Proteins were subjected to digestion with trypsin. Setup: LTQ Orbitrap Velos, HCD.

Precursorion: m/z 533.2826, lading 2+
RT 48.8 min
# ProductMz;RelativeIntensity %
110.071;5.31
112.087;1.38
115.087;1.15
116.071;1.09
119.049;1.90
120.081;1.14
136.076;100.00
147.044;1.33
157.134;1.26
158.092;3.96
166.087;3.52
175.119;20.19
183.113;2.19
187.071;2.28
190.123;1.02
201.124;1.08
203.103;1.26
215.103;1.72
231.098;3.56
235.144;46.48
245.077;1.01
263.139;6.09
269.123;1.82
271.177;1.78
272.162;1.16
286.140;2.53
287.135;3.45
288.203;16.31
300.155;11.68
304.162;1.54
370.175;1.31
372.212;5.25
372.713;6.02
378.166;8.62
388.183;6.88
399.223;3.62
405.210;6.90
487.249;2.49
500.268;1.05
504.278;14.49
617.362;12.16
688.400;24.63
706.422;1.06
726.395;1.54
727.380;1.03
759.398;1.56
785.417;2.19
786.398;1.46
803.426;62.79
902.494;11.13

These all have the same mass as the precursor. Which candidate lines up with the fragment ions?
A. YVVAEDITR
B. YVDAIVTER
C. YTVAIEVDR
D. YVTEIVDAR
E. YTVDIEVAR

B, i.e. YVDAIVTER. b and y ions that find a matching peak: 5 for A, 10 for B, 2 for C, 4 for D and 2 for E.

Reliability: 99%
Peaks accounted for: 136.08 = immonium Y, 803.43 = y7, 235.14 = a2, 688.40 = y6, 175.12 = y1, 504.28 = y4, 617.36 = y5, 300.16 = internal-DAI, 902.49 = y8, 378.17 = b3, 405.21 = y3, 388.18 = y3-NH3, 263.14 = b2, 158.09 = y1-NH3, 399.22 = internal-VDAI, 231.10 = internal-TE, 287.14 = y2-NH3, 286.14 = internal-VDA, 487.25 = y4-NH3, 187.07 = internal-DA, 785.42 = y7-H2O, 183.11 = internal-VT-H2O, 215.10 = internal-VD, 304.16 = y2, 786.40 = y7-NH3, 112.09 = immonium R-NH3, 203.10 = internal-TE-CO, 201.12 = internal-VT